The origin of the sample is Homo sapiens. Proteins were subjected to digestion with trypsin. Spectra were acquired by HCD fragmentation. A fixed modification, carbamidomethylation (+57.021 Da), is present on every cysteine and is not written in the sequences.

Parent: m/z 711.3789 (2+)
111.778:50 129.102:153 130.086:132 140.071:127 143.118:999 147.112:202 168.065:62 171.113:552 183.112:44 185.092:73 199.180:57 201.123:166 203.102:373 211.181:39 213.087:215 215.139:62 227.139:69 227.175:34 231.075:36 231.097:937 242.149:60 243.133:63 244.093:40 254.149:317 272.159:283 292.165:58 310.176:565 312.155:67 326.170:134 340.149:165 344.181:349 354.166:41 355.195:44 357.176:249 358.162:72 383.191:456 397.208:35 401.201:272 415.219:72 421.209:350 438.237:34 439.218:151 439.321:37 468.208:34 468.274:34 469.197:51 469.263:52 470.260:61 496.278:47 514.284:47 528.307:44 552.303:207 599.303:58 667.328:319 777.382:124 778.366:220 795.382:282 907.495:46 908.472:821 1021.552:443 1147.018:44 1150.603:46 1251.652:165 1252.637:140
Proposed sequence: AVTEILQDIQ(+0.98)YK, very strong
Theoretical neutral mass: 1420.7450 Da | Precursor mass error: -1.2 ppm | Cleavages seen: 10 of 11 | Protein: Carbonic anhydrase-related protein (CA8, P35219) | Species: Homo sapiens | Neutral mass: 1420.743 Da
Ions assigned: y1 +K = 147.112, y2 +Y = 310.176, y3 +Q(+0.98) = 439.218, y4 +I = 552.303, y5 +D = 667.328, y6 +Q = 795.382, y7 +L = 908.472, y8 +I = 1021.552, y9 +E = 1150.603, y10 +T = 1251.652, b2 +AV = 171.113, b3 +T = 272.159, b4 +E = 401.201, b5 +I = 514.284, y1-H2O = 129.102, y1-NH3 = 130.086, y2-H2O = 292.165, y3-H2O = 421.209, y6-H2O = 777.382, y6-NH3 = 778.366, b3-H2O = 254.149, b4-H2O = 383.191, b5-H2O = 496.278, a2 = 143.118, VT-H2O internal = 183.112, IL-CO internal = 199.180, VT internal = 201.123, TE-CO internal = 203.102, TE-H2O internal = 213.087, EI-CO internal = 215.139, IL internal = 227.175, TE internal = 231.097, LQ internal = 242.149, EI internal = 243.133, QD internal = 244.093, TEI-H2O internal = 326.170, TEI internal = 344.181, LQD internal = 357.176, DIQ(+0.98) internal = 358.162, ILQD internal = 470.260